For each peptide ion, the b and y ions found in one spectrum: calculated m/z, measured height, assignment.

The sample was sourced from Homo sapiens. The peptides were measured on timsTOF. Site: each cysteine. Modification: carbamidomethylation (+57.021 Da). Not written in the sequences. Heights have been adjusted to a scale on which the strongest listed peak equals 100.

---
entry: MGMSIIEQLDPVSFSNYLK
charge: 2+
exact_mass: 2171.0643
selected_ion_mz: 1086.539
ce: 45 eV
mz_values: [260.197,320.110,407.142,423.260,520.226,537.303,624.335,633.310,762.352,771.404,858.436,890.411,1003.495,1054.557,1118.522,1169.584,1282.668,1314.643,1401.675,1410.726,1539.769,1548.744,1652.853]
intensity_values: [38,80,81,39,38,23,100,96,58,71,63,43,97,70,17,47,42,49,30,24,22,36,28]
annotation: ["y2","b3","b4","y3","b5","y4","y5","b6","b7","y6","y7","b8","b9","y9","b10","y10","y11","b12","b13","y12","y13","b14","y14"]

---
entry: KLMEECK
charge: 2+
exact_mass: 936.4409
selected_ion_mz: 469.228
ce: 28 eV
mz_values: [307.143,373.227,436.186,502.269,565.229,631.312,696.269,791.343,809.353]
intensity_values: [22,29,53,32,85,43,100,46,53]
annotation: ["y2","b3","y3","b4","y4","b5","y5","b6","y6"]

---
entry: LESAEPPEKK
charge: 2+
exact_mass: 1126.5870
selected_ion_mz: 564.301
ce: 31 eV
mz_values: [243.134,330.166,404.250,501.303,530.246,598.356,727.398,798.436,853.394,885.468,981.489,1014.510]
intensity_values: [17,16,8,13,21,100,15,15,19,75,11,15]
annotation: ["b2","b3","y3","y4","b5","y5","y6","y7","b8","y8","b9","y9"]